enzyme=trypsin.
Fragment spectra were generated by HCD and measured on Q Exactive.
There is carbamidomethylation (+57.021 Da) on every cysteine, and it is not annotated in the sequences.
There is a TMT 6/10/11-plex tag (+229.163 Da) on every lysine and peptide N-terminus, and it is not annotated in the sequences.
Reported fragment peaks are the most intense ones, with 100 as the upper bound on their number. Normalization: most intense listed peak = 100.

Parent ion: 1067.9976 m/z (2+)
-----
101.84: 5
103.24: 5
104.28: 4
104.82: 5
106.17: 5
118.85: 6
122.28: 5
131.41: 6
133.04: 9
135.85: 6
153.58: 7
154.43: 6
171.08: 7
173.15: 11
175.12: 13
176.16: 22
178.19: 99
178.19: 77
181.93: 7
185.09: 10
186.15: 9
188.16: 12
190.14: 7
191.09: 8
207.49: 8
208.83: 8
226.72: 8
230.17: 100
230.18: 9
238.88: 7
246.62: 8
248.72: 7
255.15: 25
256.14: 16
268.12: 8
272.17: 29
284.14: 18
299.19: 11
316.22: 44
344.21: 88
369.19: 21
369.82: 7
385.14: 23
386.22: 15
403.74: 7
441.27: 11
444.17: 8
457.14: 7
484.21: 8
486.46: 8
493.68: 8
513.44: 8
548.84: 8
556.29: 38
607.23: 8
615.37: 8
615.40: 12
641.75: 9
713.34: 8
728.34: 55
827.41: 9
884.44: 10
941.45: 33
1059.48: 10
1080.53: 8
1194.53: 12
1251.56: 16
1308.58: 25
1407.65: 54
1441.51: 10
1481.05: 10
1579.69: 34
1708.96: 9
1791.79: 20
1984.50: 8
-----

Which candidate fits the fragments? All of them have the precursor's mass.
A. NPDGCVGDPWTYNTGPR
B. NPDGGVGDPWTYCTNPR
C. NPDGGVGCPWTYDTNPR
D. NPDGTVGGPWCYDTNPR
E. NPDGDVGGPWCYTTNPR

NPDGDVGGPWCYTTNPR, option E.

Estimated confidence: very high, 99%
Labelled peaks: y1 at 175.12; y2 at 272.17; y3 at 386.22; y9 at 1194.53; y10 at 1251.56; y11 at 1308.58; y12 at 1407.65; y14 at 1579.69; y16 at 1791.79; b1 at 344.21; b2 at 441.27; b3 at 556.29; b5 at 728.34; b6 at 827.41; b7 at 884.44; b8 at 941.45; y2-NH3 at 255.15; y3-NH3 at 369.19; a1 at 316.22; prec-NH3^2 at 1059.48; internal PW-CO at 256.14; internal PW at 284.14; internal PDGD at 385.14; internal PWC at 444.17; internal PDGDV at 484.21; internal PWCY at 607.23; imm C(cam) at 133.04; intact tag at 230.17